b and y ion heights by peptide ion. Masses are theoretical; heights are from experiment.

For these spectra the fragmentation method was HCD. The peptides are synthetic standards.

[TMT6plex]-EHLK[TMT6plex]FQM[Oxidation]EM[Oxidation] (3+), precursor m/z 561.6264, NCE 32
> 166.053=37 (y(1))
> 248.639=5 (b(2)++)
> 295.096=5 (y(2))
> 305.182=3 (b(3)++)
> 359.213=8 (b(1))
> 442.131=7 (y(3))
> 483.810=75 (b(4)++)
> 496.272=27 (b(2))
> 557.345=51 (b(5)++)
> 609.356=7 (b(3))
> 621.374=100 (b(6)++)
> 694.892=22 (b(7)++)
> 717.258=2 (y(5))
> 759.413=20 (b(8)++)

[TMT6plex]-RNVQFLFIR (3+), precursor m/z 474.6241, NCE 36
> 175.119=100 (y(1))
> 193.639=14 (b(1)++)
> 250.661=18 (b(2)++)
> 288.203=11 (y(2))
> 300.195=7 (b(3)++)
> 364.224=31 (b(4)++)
> 386.271=7 (b(1))
> 435.271=40 (y(3))
> 437.758=53 (b(5)++)
> 494.301=72 (b(6)++)
> 548.355=42 (y(4))
> 567.835=56 (b(7)++)
> 599.383=9 (b(3))
> 624.377=23 (b(8)++)
> 695.424=50 (y(5))
> 727.441=5 (b(4))
> 823.482=17 (y(6))
> 874.510=10 (b(5))
> 922.551=9 (y(7))
> 987.594=11 (b(6))
> 1036.594=8 (y(8))
> 1134.662=7 (b(7))

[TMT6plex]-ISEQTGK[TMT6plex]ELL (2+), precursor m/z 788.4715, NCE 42
> 132.102=2 (y(1))
> 343.254=100 (b(1))
> 430.286=49 (b(2))
> 559.329=64 (b(3))
> 601.861=30 (b(7)++)
> 666.382=45 (b(8)++)
> 687.387=51 (b(4))
> 722.924=8 (b(9)++)
> 731.486=16 (y(4))
> 845.457=16 (b(6))
> 889.556=27 (y(6))
> 1017.614=20 (y(7))
> 1146.657=15 (y(8))
> 1233.689=29 (y(9))

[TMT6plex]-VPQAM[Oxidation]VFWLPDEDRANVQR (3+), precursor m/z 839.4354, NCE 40
> 175.119=54 (y(1))
> 303.178=6 (y(2))
> 329.239=100 (b(1))
> 372.217=34 (y(6)++)
> 402.246=6 (y(3))
> 426.291=2 (b(2))
> 429.731=15 (y(7)++)
> 494.252=38 (y(8)++)
> 516.289=8 (y(4))
> 551.765=1 (y(9)++)
> 554.350=17 (b(3))
> 587.326=29 (y(5))
> 600.292=19 (y(10)++)
> 625.387=26 (b(4))
> 656.834=7 (y(11)++)
> 743.427=23 (y(6))
> 749.873=11 (y(12)++)
> 772.422=13 (b(5))
> 823.408=14 (y(13)++)
> 858.454=4 (y(7))
> 871.491=8 (b(6))
> 872.942=8 (y(14)++)
> 946.460=3 (y(15)++)
> 987.497=10 (y(8))
> 1018.559=7 (b(7))
> 1046.007=1 (y(17)++)
> 1094.534=1 (y(18)++)
> 1102.524=2 (y(9))
> 1199.576=10 (y(10))
> 1312.660=3 (y(11))
> 1498.740=2 (y(12))

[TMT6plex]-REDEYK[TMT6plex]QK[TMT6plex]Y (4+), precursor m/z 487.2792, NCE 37
> 182.081=60 (y(1))
> 193.639=4 (b(1)++)
> 258.161=4 (b(2)++)
> 315.674=100 (b(3)++)
> 380.195=13 (b(4)++)
> 386.271=9 (b(1))
> 427.240=2 (b(6)+++)
> 461.727=3 (b(5)++)
> 469.926=4 (b(7)+++)
> 512.831=19 (y(4)++)
> 515.314=2 (b(2))
> 539.339=22 (y(2))
> 594.363=23 (y(5)++)
> 630.341=7 (b(3))
> 640.356=5 (b(6)++)
> 658.884=48 (y(6)++)
> 667.398=19 (y(3))
> 704.385=5 (b(7)++)
> 759.383=3 (b(4))
> 780.919=5 (y(8)++)
> 922.447=5 (b(5))

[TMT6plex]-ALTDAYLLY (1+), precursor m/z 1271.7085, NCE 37
> 301.207=27 (b(1))
> 414.291=18 (b(2))
> 515.339=9 (b(3))
> 630.366=100 (b(4))
> 701.403=51 (b(5))
> 864.466=30 (b(6))
> 977.551=7 (b(7))

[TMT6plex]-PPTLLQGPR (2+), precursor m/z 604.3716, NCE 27
> 175.119=34 (y(1))
> 272.172=14 (y(2))
> 327.223=30 (b(1))
> 329.193=30 (y(3))
> 457.252=13 (y(4))
> 525.323=20 (b(3))
> 570.336=18 (y(5))
> 638.407=63 (b(4))
> 683.420=14 (y(6))
> 751.492=66 (b(5))
> 879.550=83 (b(6))
> 881.520=100 (y(8))
> 936.572=41 (b(7))

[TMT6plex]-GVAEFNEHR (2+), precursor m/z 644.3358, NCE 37
> 175.119=100 (y(1))
> 287.192=17 (b(1))
> 312.178=84 (y(2))
> 386.260=24 (b(2))
> 457.297=16 (b(3))
> 557.280=11 (b(8)++)
> 586.340=40 (b(4))
> 702.332=16 (y(5))
> 733.408=20 (b(5))
> 831.374=4 (y(6))
> 847.451=43 (b(6))
> 902.411=18 (y(7))
> 976.494=68 (b(7))
> 1001.480=6 (y(8))

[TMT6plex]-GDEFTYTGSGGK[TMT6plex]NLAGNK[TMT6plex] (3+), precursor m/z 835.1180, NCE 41
> 287.192=17 (b(1))
> 376.276=44 (y(1))
> 402.219=100 (b(2))
> 490.319=13 (y(2))
> 531.261=65 (b(3))
> 547.340=56 (y(3))
> 618.377=50 (y(4))
> 658.906=12 (y(9)++)
> 678.330=37 (b(4))
> 702.422=9 (y(10)++)
> 730.933=8 (y(11)++)
> 731.461=22 (y(5))
> 779.377=35 (b(5))
> 781.457=7 (y(12)++)
> 829.925=11 (b(12)++)
> 845.504=16 (y(6))
> 862.988=10 (y(13)++)
> 886.946=17 (b(13)++)
> 942.441=13 (b(6))
> 943.488=12 (b(14)++)
> 979.007=6 (b(15)++)
> 1043.488=8 (b(7))